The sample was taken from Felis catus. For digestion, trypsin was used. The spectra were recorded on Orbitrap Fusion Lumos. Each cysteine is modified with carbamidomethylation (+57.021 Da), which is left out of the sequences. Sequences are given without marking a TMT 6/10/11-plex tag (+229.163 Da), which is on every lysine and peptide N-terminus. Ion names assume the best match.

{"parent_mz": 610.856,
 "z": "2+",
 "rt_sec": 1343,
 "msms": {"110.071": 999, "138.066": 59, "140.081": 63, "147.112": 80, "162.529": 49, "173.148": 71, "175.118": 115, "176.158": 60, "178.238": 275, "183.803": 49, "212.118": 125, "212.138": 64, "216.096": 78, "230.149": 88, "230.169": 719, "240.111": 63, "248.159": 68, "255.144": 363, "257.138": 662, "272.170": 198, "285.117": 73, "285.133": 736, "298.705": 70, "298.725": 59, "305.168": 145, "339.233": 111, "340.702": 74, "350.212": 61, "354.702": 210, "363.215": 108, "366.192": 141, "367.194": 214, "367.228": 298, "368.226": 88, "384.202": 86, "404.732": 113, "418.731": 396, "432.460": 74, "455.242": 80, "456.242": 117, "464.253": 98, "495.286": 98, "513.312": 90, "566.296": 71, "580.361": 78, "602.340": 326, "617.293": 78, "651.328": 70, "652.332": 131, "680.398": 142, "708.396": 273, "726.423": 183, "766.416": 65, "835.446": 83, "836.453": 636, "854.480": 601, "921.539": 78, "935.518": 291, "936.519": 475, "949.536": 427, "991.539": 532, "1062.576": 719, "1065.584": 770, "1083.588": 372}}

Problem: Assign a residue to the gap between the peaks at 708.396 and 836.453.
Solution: Delta = 128.057; match: glutamine (Q) (residue mass 128.059).

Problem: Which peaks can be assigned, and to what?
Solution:
- imm. H, 110.07
- y1, 175.12
- whole tag, 230.17
- y2-NH3, 255.14
- y2, 272.17
- a1, 339.23
- b4++, 354.70
- b1, 367.23
- y3-NH3, 368.23
- b5++, 418.73
- b2, 495.29
- y4, 513.31
- parent-NH3++, 602.34
- a4, 680.40
- b4, 708.40
- y6, 726.42
- b5, 836.45
- y7, 854.48
- a6, 921.54
- b6, 949.54

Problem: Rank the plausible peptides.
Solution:
#1 HQNVQLPR (almost certain, 99%)

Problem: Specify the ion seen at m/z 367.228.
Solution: Ion: b1. m/z: 367.228. Corresponds to the first residue (H), charge 1+.